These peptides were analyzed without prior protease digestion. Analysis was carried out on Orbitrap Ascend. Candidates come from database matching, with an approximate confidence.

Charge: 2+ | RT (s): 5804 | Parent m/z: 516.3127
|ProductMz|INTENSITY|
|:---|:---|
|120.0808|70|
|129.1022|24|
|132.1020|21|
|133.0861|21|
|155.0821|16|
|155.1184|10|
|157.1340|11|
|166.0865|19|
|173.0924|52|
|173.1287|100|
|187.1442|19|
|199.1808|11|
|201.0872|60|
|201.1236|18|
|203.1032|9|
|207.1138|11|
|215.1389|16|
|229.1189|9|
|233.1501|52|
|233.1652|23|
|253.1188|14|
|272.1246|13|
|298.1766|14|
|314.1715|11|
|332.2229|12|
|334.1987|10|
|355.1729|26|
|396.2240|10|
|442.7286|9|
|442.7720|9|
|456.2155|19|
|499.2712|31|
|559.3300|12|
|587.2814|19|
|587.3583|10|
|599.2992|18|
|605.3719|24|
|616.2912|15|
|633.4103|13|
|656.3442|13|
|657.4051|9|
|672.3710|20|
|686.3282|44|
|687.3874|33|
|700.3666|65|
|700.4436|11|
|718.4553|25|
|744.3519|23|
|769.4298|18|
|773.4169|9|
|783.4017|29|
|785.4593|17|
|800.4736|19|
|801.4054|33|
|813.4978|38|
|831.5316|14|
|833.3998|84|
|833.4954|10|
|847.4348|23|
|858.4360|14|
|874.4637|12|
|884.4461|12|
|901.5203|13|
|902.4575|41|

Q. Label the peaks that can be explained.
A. 132.1020 y1+, 605.3719 y5+, 718.4553 y6+, 831.5316 y7+, 201.0872 b2+, 314.1715 b3+, 587.3583 y5-H2O+, 700.4436 y6-H2O+, 769.4298 b7-H2O+, 173.0924 a2+

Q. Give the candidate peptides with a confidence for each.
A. AEILMKTLL (98%)

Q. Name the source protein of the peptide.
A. Probable E3 ubiquitin-protein ligase HERC1 (HERC1, Q15751), residues 941 to 949.

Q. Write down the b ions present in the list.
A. b2 and b3.

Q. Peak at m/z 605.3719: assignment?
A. That peak, m/z 605.3719, is y5+: the last 5 residues (MKTLL), charge 1+.

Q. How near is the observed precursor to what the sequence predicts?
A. We calculate m/z 516.3121, so the error is +1.2 ppm.